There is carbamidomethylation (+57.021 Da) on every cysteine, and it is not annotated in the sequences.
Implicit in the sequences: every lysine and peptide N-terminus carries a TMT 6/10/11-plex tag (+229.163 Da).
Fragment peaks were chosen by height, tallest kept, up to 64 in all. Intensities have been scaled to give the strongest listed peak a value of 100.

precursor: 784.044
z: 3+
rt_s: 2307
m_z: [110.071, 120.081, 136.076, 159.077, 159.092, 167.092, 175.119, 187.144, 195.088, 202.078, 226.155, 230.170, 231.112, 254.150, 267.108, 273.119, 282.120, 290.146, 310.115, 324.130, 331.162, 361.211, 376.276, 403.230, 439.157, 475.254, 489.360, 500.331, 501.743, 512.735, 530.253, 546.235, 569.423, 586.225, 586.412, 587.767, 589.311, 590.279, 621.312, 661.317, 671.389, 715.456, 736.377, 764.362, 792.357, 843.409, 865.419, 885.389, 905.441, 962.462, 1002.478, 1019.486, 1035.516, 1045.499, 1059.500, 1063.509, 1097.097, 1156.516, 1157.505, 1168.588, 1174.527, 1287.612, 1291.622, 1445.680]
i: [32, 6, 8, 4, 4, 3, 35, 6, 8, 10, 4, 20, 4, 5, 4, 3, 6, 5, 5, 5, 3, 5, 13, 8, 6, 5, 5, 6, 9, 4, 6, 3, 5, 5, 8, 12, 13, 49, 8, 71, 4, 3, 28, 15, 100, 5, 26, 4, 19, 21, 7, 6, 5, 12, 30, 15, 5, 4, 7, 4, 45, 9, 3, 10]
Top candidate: MNDAMIGTIN[+0.9840]GHEFWIDR
Est. probability: 99%
Modified residues: deamidation on N10; Formula: C100[13C]4H157N26[15N]O31S2; Calculated mass: 2349.1085 Da; Protein: DUF779 domain-containing protein (EU348_04175, A0A411DJ48); Residues: 54-71; Neutral mass: 2349.110 Da; Residues whose order the peaks leave open: none
Ions assigned: 792.357 [b_5], 661.317 [b_4], 590.279 [b_3], 1174.527 [y_9], 175.119 [y_1], 110.071 [immonium H], 1059.500 [y_8], 736.377 [y_5], 865.419 [y_6], 962.462 [b_7], 230.170 [whole tag], 905.441 [b_6], 1063.509 [b_8], 764.362 [a_5], 589.311 [y_4], 1045.499 [b_8-H2O], 587.767 [y_9 2+], 1445.680 [y_12], 501.743 [y_7 2+], 1287.612 [y_10], 195.088 [internal GH], 403.230 [y_3], 1157.505 [y_9-NH3], 1002.478 [y_7], 439.157 [internal N[+0.9840]GHE], 530.253 [y_8 2+], 120.081 [immonium F], 1035.516 [a_8], 290.146 [y_2], 361.211 [b_1], 310.115 [internal N[+0.9840]GH], 324.130 [internal GHE], 475.254 [b_2], 267.108 [internal HE], 159.092 [immonium W], 159.077 [internal GT], 1156.516 [y_9-H2O], 273.119 [y_2-NH3], 1291.622 [b_10], 167.092 [internal GH-CO]

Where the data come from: Derived from Chryseobacterium sp. P567. Conditions of this sample: strain: WX1; material: cells; time: 24 h; medium: doxycycline degradation medium. Proteins were digested with trypsin. The fragmentation method was HCD, and the measurements were made on Orbitrap Exploris 480.